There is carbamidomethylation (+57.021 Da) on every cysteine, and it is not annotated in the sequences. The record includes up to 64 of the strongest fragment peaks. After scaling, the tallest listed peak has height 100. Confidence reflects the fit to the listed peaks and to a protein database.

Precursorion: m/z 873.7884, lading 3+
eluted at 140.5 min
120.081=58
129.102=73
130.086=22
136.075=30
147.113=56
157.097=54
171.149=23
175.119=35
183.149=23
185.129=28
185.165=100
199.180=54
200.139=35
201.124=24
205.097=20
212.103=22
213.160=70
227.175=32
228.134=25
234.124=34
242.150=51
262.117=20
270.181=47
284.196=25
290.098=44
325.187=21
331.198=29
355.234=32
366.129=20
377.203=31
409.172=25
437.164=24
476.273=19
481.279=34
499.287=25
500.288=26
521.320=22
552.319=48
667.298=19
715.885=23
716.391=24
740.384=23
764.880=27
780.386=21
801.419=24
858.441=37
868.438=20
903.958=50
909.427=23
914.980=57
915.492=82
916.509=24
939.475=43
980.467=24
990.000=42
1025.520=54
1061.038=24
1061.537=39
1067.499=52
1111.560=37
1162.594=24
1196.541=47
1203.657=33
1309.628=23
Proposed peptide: (carb)-LLQTAATAAQQGGQANHPTAAVVTEK
Certainty: 80%
Neutral mass: 2618.343 Da
Ion assignments:
| m/z | ion |
|---|---|
| 147.113 | y1 |
| 377.203 | y3 |
| 476.273 | y4 |
| 740.384 | y15 2+ |
| 868.438 | y17 2+ |
| 903.958 | y18 2+ |
| 939.475 | y19 2+ |
| 990.000 | y20 2+ |
| 1025.520 | y21 2+ |
| 1061.038 | y22 2+ |
| 1111.560 | y23 2+ |
| 157.097 | b1 |
| 270.181 | b2 |
| 499.287 | b4 |
| 130.086 | y1-NH3 |
| 481.279 | b4-H2O |
| 552.319 | b5-H2O |
| 129.102 | a1 |
| 242.150 | int(AAV) |
| 1061.537 | y22 2+ 13C |

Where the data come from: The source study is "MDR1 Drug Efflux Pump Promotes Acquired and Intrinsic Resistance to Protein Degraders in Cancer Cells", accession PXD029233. This one is from Homo sapiens. Conditions of this sample: strain: SUM159; material: cancer cells; resistance: MZ1-resistant; extract: total proteome. Protein cleavage by trypsin. Spectra were acquired by HCD fragmentation.